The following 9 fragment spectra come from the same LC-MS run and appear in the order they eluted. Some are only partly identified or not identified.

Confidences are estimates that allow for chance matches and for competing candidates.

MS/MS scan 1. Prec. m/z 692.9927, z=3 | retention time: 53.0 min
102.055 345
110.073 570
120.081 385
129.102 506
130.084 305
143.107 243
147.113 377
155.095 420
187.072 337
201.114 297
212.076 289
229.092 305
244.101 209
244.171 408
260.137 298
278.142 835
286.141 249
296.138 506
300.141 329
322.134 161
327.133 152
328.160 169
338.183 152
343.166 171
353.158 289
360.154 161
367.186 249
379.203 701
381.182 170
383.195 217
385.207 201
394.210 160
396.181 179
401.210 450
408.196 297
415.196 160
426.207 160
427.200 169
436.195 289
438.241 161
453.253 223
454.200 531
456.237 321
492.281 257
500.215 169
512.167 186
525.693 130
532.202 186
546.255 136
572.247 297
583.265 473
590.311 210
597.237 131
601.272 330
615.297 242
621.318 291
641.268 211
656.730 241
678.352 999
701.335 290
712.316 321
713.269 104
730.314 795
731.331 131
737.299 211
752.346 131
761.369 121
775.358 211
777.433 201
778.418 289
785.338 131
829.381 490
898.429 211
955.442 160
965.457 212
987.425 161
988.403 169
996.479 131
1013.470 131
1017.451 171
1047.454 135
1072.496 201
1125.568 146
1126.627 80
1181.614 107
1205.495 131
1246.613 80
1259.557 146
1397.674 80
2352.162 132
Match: SAHGTFEVNNNEVGEITMK
P(correct): 99%
Ions assigned: y6+ (678.352); b7+ (730.314); y3+ (379.203); H immonium (110.073); b5+ (454.200); y1-H2O+ (129.102); b3+ (296.138); b8+ (829.381); b6-H2O+ (583.265); F immonium (120.081); y1+ (147.113); E immonium (102.055); b6+ (601.272); b7-H2O+ (712.316); y1-NH3+ (130.084); y5+ (621.318); b4+ (353.158); b5-H2O+ (436.195); y4+ (492.281); internal-EVG (286.141); y7+ (777.433); internal-VNN (328.160); b8++ (415.196); a5+ (426.207)

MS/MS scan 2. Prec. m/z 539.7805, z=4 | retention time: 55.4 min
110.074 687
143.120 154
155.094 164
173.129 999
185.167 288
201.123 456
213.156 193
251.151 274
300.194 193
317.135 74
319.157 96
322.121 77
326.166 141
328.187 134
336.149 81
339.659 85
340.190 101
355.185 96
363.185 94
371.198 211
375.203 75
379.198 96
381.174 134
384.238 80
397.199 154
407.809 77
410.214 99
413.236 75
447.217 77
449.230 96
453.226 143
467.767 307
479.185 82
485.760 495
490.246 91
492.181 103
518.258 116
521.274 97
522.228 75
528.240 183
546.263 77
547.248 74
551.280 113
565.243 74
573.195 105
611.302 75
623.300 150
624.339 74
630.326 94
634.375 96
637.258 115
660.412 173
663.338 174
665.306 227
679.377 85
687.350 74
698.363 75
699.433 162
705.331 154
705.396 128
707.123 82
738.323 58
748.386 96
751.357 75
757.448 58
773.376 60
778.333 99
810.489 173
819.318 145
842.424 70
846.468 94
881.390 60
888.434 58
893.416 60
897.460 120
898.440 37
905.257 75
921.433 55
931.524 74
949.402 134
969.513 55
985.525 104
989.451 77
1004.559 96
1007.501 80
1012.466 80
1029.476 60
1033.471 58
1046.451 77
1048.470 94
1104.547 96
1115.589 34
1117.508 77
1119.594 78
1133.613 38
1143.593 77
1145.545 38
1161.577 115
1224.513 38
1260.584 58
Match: SIVIDPGPEDEGHLNVLHSK
P(correct): 90%
Ions assigned: a2+ (173.129); H immonium (110.074); b2+ (201.123); y3+ (371.198); b3+ (300.194); y7+ (810.489); internal-VID (328.187); y9+ (1004.559); y6-H2O+ (679.377); y10+ (1133.613); y10-H2O+ (1115.589)

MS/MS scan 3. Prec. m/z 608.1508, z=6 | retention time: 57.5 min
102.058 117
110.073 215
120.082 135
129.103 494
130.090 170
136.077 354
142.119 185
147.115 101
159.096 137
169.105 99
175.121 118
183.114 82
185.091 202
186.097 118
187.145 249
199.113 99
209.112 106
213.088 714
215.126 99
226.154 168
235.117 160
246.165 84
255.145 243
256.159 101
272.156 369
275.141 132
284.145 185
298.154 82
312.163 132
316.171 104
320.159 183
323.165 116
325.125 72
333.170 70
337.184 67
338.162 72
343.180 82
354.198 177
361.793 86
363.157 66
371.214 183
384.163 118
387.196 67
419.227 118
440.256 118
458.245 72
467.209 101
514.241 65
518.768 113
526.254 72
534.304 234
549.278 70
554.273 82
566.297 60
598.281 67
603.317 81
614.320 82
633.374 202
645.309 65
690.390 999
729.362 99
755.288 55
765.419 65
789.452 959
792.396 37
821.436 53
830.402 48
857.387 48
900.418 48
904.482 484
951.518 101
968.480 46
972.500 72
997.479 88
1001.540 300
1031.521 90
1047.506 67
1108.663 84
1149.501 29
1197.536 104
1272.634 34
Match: KPKPEGQWKIDGTEPLNHAEEIKQEEPAFAVK
P(correct): 60%
Ions assigned: y1-H2O+ (129.103); H immonium (110.073); b2+ (226.154); F immonium (120.082); y1+ (147.115); b8+ (951.518); y29^6 (549.278); b7+ (765.419); y17-NH3++ (968.480)
Probable co-eluting peptide: ITPDVGVYVPR (2+), giving y1+ (175.121); y4+ (534.304); y5+ (633.374); y6+ (690.390); y9+ (1001.540)

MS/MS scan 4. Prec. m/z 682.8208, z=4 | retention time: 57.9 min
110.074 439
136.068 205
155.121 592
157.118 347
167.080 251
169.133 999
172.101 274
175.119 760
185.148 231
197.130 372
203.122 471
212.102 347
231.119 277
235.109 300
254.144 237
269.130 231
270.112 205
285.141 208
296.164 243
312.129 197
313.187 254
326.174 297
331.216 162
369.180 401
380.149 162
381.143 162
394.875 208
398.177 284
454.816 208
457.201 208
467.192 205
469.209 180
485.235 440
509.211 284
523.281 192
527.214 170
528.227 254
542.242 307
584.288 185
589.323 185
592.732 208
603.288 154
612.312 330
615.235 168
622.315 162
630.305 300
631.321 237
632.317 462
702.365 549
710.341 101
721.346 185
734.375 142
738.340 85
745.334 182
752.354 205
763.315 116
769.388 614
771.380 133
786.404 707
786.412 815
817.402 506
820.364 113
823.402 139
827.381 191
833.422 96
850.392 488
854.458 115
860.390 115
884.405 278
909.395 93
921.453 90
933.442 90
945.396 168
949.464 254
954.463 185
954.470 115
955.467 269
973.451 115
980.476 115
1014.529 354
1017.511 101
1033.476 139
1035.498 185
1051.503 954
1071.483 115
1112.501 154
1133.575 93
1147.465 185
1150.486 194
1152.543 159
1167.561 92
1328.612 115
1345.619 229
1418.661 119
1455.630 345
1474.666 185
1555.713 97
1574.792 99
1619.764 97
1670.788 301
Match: VMTSPNGEEIPVETDDIDHFGNRR
P(correct): 90%
Ions assigned: y6+ (786.412); y1+ (175.119); y6-NH3+ (769.388); a2+ (203.122); y5-NH3+ (632.317); H immonium (110.074); y8+ (1014.529); internal-PVETD (542.242); y14+ (1670.788); y7-NH3+ (884.405); b2+ (231.119); y11+ (1345.619); y14-NH3++ (827.381); y12+ (1474.666); b9+ (945.396); y2+ (331.216); y11-NH3+ (1328.612); y13-H2O+ (1555.713); y19+++ (738.340)

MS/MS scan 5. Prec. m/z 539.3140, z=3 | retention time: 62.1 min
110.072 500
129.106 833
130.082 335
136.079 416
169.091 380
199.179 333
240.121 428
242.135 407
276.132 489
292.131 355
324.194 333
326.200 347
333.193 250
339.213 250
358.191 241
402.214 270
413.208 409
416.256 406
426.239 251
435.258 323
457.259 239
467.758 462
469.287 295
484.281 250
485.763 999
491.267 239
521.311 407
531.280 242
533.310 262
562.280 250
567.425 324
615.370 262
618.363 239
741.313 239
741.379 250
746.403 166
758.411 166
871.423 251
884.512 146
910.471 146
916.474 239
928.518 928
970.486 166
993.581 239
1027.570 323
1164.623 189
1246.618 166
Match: ILAGPHVGLGVADLQR
P(correct): 90%
Ions assigned: y9+ (928.518); H immonium (110.072); y3+ (416.256); a2+ (199.179); y10+ (1027.570); precursor-H2O+++ (533.310); y7-NH3+ (741.379); y4+ (531.280); y11+ (1164.623); y7+ (758.411)

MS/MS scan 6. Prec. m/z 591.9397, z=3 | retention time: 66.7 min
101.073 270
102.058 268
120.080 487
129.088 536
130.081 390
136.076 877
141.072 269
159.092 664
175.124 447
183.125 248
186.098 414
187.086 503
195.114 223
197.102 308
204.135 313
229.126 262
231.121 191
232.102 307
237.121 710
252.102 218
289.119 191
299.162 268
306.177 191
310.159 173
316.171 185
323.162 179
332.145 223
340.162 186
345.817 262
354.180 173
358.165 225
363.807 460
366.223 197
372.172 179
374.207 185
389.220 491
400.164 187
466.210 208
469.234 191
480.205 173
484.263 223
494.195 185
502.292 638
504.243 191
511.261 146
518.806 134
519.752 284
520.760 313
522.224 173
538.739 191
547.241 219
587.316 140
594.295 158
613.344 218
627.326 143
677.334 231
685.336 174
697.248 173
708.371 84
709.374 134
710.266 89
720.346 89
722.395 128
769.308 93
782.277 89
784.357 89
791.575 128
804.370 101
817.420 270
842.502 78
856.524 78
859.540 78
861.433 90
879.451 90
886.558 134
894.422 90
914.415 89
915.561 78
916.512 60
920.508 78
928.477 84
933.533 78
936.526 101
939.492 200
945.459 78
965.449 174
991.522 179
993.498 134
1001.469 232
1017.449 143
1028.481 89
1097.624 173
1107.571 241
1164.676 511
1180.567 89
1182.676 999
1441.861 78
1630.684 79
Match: SGSWFTYEGEQLGQGK
P(correct): 90%
Ions assigned: Y immonium (136.076); W immonium (159.092); y5+ (502.292); y4+ (389.220); F immonium (120.080); y2+ (204.135); Q immonium (101.073); y4++ (195.114); b4-H2O+ (400.164); y9+ (945.459)

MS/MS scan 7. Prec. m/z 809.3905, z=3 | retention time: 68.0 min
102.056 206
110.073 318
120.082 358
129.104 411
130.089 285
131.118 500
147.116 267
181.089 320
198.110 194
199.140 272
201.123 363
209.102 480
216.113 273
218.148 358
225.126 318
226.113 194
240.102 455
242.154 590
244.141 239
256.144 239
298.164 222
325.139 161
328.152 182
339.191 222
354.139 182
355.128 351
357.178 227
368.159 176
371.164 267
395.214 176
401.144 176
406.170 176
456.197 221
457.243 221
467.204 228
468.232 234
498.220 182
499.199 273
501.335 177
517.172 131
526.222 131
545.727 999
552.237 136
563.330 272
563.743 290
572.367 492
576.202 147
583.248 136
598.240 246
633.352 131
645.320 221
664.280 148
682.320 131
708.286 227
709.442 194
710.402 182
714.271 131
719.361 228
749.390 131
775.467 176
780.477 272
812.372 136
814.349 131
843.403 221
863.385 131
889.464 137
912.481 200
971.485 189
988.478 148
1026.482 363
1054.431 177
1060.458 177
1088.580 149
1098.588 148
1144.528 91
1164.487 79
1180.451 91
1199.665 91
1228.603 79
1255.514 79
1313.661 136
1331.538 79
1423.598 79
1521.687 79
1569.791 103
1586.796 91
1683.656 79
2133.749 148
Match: LQQDLENGSQDTADMAHALGIAK
P(correct): 90%
Ions assigned: b2+ (242.154); y6+ (572.367); y1-H2O+ (129.104); y2-NH3+ (201.123); y2+ (218.148); H immonium (110.073); b2-NH3+ (225.126); y1-NH3+ (130.089); y8+ (780.477); y1+ (147.116); E immonium (102.056); y7+ (709.442); y19++ (971.485); y5+ (501.335); y13+ (1313.661)

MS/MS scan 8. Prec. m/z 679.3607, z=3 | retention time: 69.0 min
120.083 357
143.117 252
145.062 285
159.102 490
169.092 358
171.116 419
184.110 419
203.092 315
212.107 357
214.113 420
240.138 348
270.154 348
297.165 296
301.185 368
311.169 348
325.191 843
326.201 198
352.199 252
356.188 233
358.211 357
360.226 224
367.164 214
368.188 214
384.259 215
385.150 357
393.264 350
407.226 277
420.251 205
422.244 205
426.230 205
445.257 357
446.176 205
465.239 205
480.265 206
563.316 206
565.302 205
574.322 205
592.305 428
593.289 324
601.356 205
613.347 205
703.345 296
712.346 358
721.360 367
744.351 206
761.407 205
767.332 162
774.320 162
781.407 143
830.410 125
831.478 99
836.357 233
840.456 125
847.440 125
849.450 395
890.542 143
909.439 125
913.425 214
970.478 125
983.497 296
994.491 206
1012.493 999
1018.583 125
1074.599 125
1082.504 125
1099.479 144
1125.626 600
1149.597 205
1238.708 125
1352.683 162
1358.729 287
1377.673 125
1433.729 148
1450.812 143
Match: LGSVTEPNLIYKEFSGPGK
P(correct): 90%
Ions assigned: y9+ (1012.493); y6+ (592.305); b2+ (171.116); y8+ (849.450); y3+ (301.185); y7+ (721.360); F immonium (120.083); y4+ (358.211); b3-H2O+ (240.138); y7-H2O+ (703.345); a2+ (143.117); y9-H2O+ (994.491); y14-NH3++ (781.407)

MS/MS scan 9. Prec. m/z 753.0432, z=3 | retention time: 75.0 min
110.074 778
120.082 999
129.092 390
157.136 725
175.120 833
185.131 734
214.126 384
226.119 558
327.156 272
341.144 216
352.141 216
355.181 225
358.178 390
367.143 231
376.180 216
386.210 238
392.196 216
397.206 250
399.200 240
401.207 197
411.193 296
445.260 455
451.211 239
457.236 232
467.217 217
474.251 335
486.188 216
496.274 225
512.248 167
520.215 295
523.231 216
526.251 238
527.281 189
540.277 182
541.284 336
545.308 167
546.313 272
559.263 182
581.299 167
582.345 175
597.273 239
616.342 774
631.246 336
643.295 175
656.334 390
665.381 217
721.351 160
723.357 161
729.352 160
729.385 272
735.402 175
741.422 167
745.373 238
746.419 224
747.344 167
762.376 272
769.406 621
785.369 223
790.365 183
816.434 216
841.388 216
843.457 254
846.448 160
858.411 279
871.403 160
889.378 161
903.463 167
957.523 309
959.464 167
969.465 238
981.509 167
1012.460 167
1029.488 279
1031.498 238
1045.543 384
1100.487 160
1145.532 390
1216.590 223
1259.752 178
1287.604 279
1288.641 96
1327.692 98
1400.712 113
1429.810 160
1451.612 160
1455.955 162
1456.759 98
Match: LAADERLPMSEADLEAALADR
P(correct): 90%
Ions assigned: y1+ (175.120); y6+ (616.342); b2+ (185.131); a2+ (157.136); b7+ (769.406); b6+ (656.334); y7+ (745.373); y4-NH3+ (457.236); y5+ (545.308); a7+ (741.422)

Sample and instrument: Derived from Corynebacterium glutamicum ATCC 13032. Recorded for this sample: strain: ATCC 13032; genotype: wild type; material: cells; medium: glucose minimal medium; time: late exponential phase; treatment: regular iron; dose: 36 µM iron. Proteins were digested with trypsin. The measurements were made on TripleTOF 6600.